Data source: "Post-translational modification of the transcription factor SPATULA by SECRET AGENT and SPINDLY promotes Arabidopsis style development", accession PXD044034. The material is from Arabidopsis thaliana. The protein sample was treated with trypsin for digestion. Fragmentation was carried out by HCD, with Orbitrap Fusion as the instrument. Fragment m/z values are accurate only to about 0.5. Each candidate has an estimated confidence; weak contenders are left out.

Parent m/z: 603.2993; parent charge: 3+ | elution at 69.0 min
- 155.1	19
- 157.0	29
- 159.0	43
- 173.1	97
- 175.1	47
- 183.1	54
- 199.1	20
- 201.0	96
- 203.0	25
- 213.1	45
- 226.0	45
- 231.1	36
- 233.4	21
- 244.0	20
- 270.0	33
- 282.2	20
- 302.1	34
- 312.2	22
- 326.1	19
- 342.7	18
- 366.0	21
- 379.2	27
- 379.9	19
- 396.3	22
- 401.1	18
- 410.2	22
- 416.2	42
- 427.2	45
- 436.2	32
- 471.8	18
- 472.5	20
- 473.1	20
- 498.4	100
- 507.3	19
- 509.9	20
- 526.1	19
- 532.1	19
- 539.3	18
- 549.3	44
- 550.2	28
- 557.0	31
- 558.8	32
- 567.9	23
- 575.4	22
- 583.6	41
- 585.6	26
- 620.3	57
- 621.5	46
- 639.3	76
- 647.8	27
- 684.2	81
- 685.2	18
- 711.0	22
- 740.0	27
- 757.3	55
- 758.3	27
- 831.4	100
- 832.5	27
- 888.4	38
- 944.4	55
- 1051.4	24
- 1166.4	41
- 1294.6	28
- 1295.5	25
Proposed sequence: VTEAIQDYMHAINFR
How sure: firm, 99%
Mods: none
Chemical formula: C80H122N22O24S
Monoisotopic mass: 1806.8723 Da
Error: +2.1 ppm
Backbone bonds with an ion: 10 of 14
Neutral mass: 1806.876 Da
Annotated peaks: 175.1 (y1), 436.2 (y3), 549.3 (y4), 620.3 (y5), 888.4 (y7), 1166.4 (y9), 583.6 (y9++), 1294.6 (y10), 647.8 (y10++), 740.0 (y12++), 201.0 (b2), 401.1 (b4), 157.0 (y1-H2O), 532.1 (y4-NH3), 183.1 (b2-H2O), 173.1 (a2), 302.1 (a3), 379.2 (b7++ or y6++), 526.1 (b9++ or y8++), 757.3 (y6 or b7), 1051.4 (b9 or y8), 1295.5 (y10 isotope)